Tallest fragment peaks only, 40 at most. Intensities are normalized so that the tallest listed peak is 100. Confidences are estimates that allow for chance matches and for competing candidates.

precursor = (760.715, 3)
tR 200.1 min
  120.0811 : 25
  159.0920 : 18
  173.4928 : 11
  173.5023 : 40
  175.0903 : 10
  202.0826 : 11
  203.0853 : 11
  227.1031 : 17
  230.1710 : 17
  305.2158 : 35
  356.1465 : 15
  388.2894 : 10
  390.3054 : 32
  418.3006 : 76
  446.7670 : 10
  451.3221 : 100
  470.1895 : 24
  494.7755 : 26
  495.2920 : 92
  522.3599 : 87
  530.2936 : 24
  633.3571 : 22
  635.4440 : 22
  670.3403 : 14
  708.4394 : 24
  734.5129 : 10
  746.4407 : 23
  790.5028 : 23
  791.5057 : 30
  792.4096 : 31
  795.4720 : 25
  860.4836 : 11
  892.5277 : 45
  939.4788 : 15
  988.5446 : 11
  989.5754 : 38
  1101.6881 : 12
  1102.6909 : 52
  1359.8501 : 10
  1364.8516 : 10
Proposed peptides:
#1 MASNIFGTPEENPPSWAK(tmtpro) (fairly high, 90%)
Elemental formula: C96[13C]7H155N23[15N]2O31S
Matched intensity: 52%
Backbone bonds with an ion: 7 of 17
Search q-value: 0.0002
From protein: Jupiter microtubule associated homolog 1 (Jpt1, P97825)
Observed mass: 2279.123 Da
Order taken from the database: M1-A2, S3-N12
Fragment ions: 120.0811: imm. F; 159.0920: imm. W; 175.0903: a2; 202.0826: internal SN; 203.0853: b2; 227.1031: internal PE; 305.2158: intact tag; 356.1465: internal PEE; 446.7670: y5 2+; 451.3221: y1; 470.1895: internal PEEN; 495.2920: y6 2+; 522.3599: y2; 708.4394: y3; 795.4720: y4; 892.5277: y5; 989.5754: y6

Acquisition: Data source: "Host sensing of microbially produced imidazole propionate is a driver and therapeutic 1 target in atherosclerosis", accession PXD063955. The biological source of the sample is Mus musculus. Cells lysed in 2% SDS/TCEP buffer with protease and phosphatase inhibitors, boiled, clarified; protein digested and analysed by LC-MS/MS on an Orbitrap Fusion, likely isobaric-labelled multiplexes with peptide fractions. The digesting enzyme was trypsin. Acquired on Orbitrap Fusion with HCD.